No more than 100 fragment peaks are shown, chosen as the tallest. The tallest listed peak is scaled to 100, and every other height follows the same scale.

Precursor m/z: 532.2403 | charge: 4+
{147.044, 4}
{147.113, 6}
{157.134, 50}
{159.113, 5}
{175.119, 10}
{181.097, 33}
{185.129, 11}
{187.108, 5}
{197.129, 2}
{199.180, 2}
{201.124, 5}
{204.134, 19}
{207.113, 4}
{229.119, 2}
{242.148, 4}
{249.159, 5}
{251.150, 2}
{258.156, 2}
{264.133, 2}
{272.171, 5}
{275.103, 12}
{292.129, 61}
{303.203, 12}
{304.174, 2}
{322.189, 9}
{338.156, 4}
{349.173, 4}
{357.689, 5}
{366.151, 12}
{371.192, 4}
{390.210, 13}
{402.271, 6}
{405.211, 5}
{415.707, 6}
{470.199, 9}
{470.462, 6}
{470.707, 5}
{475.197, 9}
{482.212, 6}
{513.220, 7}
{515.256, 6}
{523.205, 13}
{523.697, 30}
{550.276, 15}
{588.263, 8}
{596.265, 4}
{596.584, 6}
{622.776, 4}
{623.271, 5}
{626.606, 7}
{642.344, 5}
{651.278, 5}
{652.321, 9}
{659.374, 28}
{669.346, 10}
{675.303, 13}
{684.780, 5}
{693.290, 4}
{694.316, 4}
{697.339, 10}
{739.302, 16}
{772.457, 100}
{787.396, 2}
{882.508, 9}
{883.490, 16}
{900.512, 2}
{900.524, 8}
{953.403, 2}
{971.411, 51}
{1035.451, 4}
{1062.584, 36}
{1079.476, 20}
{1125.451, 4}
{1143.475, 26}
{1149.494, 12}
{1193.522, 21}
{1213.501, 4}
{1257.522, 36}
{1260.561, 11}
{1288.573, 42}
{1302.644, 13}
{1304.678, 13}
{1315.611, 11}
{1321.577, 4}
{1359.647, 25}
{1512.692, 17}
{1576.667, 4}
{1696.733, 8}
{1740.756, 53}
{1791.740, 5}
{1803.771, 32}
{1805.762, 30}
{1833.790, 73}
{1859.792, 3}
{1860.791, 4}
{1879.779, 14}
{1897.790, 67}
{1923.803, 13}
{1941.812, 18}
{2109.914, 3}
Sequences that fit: unidentified
Measured neutral mass: 2124.932 Da

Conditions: Taxon: Arabidopsis thaliana. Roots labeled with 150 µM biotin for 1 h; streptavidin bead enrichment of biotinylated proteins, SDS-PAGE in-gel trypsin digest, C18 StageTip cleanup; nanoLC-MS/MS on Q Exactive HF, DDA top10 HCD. Peptides were generated by digestion with trypsin. Acquisition was done on Q Exactive HF. These are deconvoluted peaks, so an ion of higher charge, the precursor included, can appear at its 1+ m/z.